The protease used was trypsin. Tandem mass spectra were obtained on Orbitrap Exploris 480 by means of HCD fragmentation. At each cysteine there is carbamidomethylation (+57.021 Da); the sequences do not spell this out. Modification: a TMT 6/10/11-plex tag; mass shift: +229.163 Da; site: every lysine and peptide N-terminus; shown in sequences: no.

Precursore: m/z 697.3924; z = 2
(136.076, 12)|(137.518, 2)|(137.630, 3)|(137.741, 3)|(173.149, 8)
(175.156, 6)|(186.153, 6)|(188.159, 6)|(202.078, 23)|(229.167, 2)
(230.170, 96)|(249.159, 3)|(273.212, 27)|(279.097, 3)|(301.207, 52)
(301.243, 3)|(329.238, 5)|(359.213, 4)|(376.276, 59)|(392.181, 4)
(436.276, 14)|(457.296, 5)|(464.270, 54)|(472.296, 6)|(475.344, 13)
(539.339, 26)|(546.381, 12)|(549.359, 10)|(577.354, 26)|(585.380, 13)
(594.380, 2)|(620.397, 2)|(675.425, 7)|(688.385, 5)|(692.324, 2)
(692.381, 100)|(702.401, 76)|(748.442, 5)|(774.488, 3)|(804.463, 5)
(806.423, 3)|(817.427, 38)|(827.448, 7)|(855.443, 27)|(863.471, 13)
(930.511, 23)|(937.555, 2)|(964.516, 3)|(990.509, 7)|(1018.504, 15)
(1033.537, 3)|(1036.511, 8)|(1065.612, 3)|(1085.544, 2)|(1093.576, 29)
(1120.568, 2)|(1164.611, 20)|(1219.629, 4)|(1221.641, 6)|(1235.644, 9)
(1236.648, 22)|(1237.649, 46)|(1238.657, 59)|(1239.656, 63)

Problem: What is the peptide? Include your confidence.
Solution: AYIDYYK (prob. 99%)

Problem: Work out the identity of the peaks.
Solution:
692.38,b4
230.17,cleaved tag
702.40,y3
376.28,y1
464.27,b2
301.21,b1
817.43,y4
1093.58,y6
273.21,a1
855.44,b5
539.34,y2
577.35,b3
930.51,y5
1018.50,b6
436.28,a2
136.08,immonium Y
549.36,a3
990.51,a6
827.45,a5
688.39,precursor-H2O++
392.18,internal YID
279.10,internal DY